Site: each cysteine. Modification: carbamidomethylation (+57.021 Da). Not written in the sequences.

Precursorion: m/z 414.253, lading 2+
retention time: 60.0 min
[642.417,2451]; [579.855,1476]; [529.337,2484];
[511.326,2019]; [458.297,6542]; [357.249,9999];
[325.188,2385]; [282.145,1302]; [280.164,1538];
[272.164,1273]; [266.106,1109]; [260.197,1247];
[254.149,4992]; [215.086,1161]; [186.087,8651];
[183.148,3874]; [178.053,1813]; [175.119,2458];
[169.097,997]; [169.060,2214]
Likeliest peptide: ANLATPIK (99%)
Calculated monoisotopic mass: 826.4913 Da
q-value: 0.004
Measured neutral mass: 826.491 Da
Order not shown by the fragments: A1-N2, I7-K8
Identified fragments: 169.06 b2-NH3, 186.09 b2, 260.20 y2, 282.15 b3-NH3, 357.25 y3, 458.30 y4, 511.33 y5-H2O, 529.34 y5, 642.42 y6

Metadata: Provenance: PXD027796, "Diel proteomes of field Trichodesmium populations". Conditions of this sample: organism: Trichodesmium; material: colonies of mixed morphology; setting: open ocean surface, subtropical Atlantic; extract: SDS protein extract, tryptic digest. Digestion was done with trypsin. The experiment used Q Exactive HF as its mass spectrometer.